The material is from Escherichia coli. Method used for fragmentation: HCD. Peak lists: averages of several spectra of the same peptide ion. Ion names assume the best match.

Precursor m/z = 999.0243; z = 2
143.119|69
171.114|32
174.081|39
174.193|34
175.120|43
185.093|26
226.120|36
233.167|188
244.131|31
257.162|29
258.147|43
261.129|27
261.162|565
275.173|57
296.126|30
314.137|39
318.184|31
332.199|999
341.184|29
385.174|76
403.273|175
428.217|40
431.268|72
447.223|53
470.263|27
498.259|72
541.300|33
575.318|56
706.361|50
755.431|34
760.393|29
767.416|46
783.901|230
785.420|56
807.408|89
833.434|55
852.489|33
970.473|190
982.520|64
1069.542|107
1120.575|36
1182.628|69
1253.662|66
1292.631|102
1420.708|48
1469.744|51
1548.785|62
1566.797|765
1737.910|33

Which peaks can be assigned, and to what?
143.119	int. AV-CO
171.114	int. AV
185.093	int. PS
233.167	a2
257.162	y2-H2O
258.147	y2-NH3
261.162	b2
275.173	y2
296.126	int. PSE-H2O
314.137	int. PSE
332.199	b3
385.174	int. PSEA
403.273	a4
431.268	b4
447.223	y4
498.259	int. PSEAL
575.318	y5
706.361	y6
767.416	b14-NH3++
783.901	y14++
807.408	y7
833.434	y15++
970.473	y8
1069.542	y9
1182.628	y10
1253.662	y11
1469.744	y13
1548.785	y14-H2O
1566.797	y14

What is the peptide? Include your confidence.
FLAVPSEALVYTMKGDQK (high)

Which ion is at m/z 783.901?
At m/z 783.901 the ion is y14++, which denotes the last 14 residues (PSEALVYTMKGDQK), charge 2+.